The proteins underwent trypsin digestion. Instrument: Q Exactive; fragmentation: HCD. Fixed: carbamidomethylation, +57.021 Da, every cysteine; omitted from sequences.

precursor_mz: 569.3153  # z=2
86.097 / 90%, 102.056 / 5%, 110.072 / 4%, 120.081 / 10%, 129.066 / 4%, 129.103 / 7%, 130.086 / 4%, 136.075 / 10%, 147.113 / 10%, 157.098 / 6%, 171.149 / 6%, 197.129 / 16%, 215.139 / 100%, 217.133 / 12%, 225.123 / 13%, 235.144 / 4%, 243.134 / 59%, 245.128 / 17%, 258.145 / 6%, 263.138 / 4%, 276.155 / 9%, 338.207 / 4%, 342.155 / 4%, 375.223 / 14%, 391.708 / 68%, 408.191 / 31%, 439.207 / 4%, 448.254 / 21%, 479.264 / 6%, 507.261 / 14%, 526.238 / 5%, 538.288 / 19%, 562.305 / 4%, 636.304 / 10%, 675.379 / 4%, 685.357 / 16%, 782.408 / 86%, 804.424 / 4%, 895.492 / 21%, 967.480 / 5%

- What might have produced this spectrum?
  1) EILPFYVEK (near certain)

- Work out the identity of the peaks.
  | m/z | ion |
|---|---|
| 86.10 | L/I immonium |
| 102.06 | a1 |
| 120.08 | F immonium |
| 129.10 | y1-H2O |
| 130.09 | y1-NH3 |
| 136.08 | Y immonium |
| 147.11 | y1 |
| 215.14 | a2 |
| 217.13 | internal PF-CO |
| 225.12 | b2-H2O |
| 235.14 | internal YV-CO |
| 243.13 | b2 |
| 245.13 | internal PF |
| 258.15 | y2-H2O |
| 263.14 | internal YV |
| 276.16 | y2 |
| 338.21 | b3-H2O |
| 375.22 | y3 |
| 391.71 | y6++ |
| 408.19 | internal PFY |
| 448.25 | y7++ |
| 507.26 | internal PFYV |
| 538.29 | y4 |
| 636.30 | internal PFYVE |
| 685.36 | y5 |
| 782.41 | y6 |
| 895.49 | y7 |

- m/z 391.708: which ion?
  The ion at m/z 391.708 is y6++, corresponding to the last 6 residues (PFYVEK), charge 2+.

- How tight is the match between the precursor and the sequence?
  We calculate m/z 569.3132, so the error is +3.8 ppm.

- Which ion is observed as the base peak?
  The annotation at m/z 215.139 is a2, which stands for the first 2 residues (EI), charge 1+, minus CO.